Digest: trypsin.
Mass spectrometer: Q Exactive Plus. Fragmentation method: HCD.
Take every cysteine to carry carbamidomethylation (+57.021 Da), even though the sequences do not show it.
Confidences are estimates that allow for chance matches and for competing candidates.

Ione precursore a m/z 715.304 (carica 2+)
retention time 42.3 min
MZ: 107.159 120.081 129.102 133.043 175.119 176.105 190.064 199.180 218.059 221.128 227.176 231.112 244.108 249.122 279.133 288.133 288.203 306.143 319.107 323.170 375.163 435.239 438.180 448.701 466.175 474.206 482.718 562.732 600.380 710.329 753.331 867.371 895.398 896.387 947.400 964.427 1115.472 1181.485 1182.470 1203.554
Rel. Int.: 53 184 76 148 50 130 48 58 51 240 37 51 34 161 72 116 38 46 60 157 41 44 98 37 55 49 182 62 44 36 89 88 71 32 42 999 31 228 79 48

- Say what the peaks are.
  279.133: y(2) | 435.239: y(3) | 753.331: y(6) | 867.371: y(7) | 964.427: y(8) | 482.718: y(8) 2+ | 562.732: y(9) 2+ | 1181.485: y(10) | 249.122: b(2) | 306.143: b(3) | 466.175: b(4) | 947.400: y(8)-NH3 | 474.206: y(8)-NH3 2+ | 231.112: b(2)-H2O | 288.133: b(3)-H2O | 221.128: a(2) | 438.180: a(4) | 190.064: int. GC-CO | 218.059: int. GC | 319.107: int. TGC | 120.081: imm. F | 133.043: imm. C(cam)

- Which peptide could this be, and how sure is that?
  #1 FTGCPNGCTRPY (prob. 99%)

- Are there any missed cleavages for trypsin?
  There are none.

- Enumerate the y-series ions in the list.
  y2, y3, y6, y7, y8, y9 and y10.

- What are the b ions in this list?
  b2, b3 and b4.

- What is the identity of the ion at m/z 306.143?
  The peak at m/z 306.143 is b(3): the first 3 residues (FTG), charge 1+.